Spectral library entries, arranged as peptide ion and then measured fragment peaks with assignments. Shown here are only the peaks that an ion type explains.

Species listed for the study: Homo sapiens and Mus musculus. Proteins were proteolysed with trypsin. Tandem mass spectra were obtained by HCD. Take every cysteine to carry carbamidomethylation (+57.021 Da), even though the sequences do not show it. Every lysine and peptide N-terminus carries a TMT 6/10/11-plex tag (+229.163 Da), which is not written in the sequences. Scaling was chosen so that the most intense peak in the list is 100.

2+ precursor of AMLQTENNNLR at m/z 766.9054
112.09   3 "R-NH3 immonium", 158.09   8 "y1-NH3"
175.12   35 "y1", 229.09   6 "int(NN)"
230.17   100 "whole tag", 271.18   5 "y2-NH3"
273.21   24 "a1", 288.20   10 "y2"
301.21   45 "b1", 385.22   8 "y3-NH3"
404.25   12 "a2", 432.25   37 "b2"
499.26   6 "y4-NH3", 516.28   7 "y4"
517.34   7 "a3", 545.33   30 "b3"
613.30   5 "y5-NH3", 630.33   17 "y5"
673.39   24 "b4", 756.43   6 "b5-H2O"
757.90   6 "p-H2O++", 758.39   12 "p-NH3++"
759.38   6 "y6", 774.44   11 "b5"
860.42   14 "y7", 903.48   19 "b6"
971.44   6 "y8-NH3", 988.48   10 "y8"
1017.52   8 "b7", 1101.57   17 "y9"
1131.56   5 "b8", 1232.60   19 "y10"
1245.60   7 "b9", 1341.66   4 "b10-NH3"
Probability correct: 99%

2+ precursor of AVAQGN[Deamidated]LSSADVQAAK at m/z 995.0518
230.17   100 "whole tag", 273.21   18 "a1"
301.21   51 "b1", 372.28   11 "a2"
376.28   43 "y1", 400.28   44 "b2"
443.31   5 "a3", 447.31   17 "y2"
471.31   26 "b3", 518.35   18 "y3"
599.37   17 "b4", 646.40   8 "y4"
656.39   7 "b5", 771.42   30 "b6"
884.50   5 "b7", 1218.68   9 "y10"
1343.69   5 "b12"
Probability correct: 99%